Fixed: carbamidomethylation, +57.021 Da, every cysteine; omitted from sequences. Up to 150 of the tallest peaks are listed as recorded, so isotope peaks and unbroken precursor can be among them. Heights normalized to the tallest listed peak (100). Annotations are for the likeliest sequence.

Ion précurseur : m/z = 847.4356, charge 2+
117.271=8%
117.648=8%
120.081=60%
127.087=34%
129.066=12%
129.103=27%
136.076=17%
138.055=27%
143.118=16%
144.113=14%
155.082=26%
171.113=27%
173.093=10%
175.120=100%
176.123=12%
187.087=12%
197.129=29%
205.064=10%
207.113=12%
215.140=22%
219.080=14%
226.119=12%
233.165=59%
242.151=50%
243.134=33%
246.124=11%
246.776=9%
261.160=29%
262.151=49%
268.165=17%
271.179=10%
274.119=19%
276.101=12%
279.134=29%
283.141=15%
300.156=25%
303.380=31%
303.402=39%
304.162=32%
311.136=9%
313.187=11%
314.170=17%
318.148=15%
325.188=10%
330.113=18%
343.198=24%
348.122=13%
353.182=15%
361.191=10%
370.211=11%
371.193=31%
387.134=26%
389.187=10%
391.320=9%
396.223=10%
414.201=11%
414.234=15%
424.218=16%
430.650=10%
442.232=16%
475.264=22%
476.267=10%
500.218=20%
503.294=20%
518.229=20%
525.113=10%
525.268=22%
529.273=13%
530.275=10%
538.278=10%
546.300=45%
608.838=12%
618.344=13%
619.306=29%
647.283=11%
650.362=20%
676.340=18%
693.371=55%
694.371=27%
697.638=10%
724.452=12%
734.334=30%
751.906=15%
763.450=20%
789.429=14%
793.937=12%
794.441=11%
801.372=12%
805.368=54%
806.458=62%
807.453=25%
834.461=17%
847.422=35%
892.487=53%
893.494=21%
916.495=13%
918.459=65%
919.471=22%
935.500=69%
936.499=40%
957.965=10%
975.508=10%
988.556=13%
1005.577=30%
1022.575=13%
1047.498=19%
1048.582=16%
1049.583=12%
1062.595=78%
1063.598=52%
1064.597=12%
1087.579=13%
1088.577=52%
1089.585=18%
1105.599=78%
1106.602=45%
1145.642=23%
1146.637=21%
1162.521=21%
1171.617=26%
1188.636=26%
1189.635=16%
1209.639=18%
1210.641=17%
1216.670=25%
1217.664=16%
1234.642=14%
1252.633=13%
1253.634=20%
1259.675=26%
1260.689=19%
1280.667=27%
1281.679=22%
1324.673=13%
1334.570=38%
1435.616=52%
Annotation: y1 = 175.12 | y2 = 304.16 | y3 = 475.26 | y4 = 546.30 | y5 = 693.37 | y6 = 806.46 | y7 = 935.50 | y8 = 1048.58 | y9 = 1105.60 | y10 = 1252.63 | b2 = 129.07 | b3 = 242.15 | b4 = 371.19 | b5 = 442.23 | y4-17 = 529.27 | y5-17 = 676.34 | y6-17 = 789.43 | y7-17 = 918.46 | y9-18 = 1087.58 | y9-17 = 1088.58 | y10-64 = 1188.64 | y10-18 = 1234.64 | y11-64 = 1259.68 | b4-18 = 353.18 | b5-18 = 424.22 | b6-64 = 525.27 | a4 = 343.20 | a5 = 414.23 | int(AM[Oxidation]G) = 276.10 | int(GLE) = 300.16 | int(LEA) = 314.17 | int(M[Oxidation]GL) = 318.15 | int(EAM[Oxidation]-18) = 330.11 | int(EAM[Oxidation]) = 348.12 | int(AM[Oxidation]GL) = 389.19 | imm(F) = 120.08 | y1 13C = 176.12 | y3 13C = 476.27 | y5 13C = 694.37 | y6 13C = 807.45 | y7 13C = 936.50 | y8 13C = 1049.58 | y9-17 13C = 1089.59 | y9 13C = 1106.60 | y10-64 13C = 1189.64 | y11-64 13C = 1260.69
First choice: AGLEAM[Oxidation]GLELFAK[Carbamyl]ER
Chance of being right: 90%
Formula: C73H120N20O24S
Error: +3.6 ppm
Cleavages seen: 13 of 14
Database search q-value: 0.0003
Measured neutral mass: 1692.857 Da
Order not fixed by the main ion series: A1-G2

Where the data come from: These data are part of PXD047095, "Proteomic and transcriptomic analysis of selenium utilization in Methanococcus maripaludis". The sample comes from Methanococcus maripaludis. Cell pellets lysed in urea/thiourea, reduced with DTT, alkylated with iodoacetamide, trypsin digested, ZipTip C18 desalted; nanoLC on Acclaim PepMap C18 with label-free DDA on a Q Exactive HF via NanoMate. Cleaved with trypsin. Fragmentation technique: HCD.